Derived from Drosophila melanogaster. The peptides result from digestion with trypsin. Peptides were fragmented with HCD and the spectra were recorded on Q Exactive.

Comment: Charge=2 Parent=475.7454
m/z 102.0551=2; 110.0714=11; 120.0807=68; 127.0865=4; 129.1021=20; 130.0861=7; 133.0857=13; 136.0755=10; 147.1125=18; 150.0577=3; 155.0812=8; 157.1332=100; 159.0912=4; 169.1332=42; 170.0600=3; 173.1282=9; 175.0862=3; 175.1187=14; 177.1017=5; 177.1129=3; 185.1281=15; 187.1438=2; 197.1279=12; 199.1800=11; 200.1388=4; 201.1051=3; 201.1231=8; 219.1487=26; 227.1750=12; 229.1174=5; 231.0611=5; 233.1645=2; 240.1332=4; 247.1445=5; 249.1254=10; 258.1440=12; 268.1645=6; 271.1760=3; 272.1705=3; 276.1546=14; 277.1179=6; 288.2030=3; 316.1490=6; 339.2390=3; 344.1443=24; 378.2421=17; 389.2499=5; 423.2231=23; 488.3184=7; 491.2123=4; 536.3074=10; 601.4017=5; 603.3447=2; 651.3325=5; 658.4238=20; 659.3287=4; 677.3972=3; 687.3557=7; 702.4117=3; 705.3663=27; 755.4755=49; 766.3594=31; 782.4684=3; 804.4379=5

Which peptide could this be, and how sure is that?
AIDDIFEK
Probability correct: 0.99

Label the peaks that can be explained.
102.0551 -> immonium E, 120.0807 -> immonium F, 129.1021 -> y1-H2O, 130.0861 -> y1-NH3, 147.1125 -> y1, 157.1332 -> a2, 185.1281 -> b2, 258.1440 -> y2-H2O, 276.1546 -> y2, 344.1443 -> internal IDD, 423.2231 -> y3, 491.2123 -> internal DDIF, 536.3074 -> y4, 651.3325 -> y5, 766.3594 -> y6

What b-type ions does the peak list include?
b2.

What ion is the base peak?
The ion observed at m/z 157.1332 is a2. It represents the first 2 residues (AI), charge 1+, minus CO.

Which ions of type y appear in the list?
y1, y2, y3, y4, y5 and y6.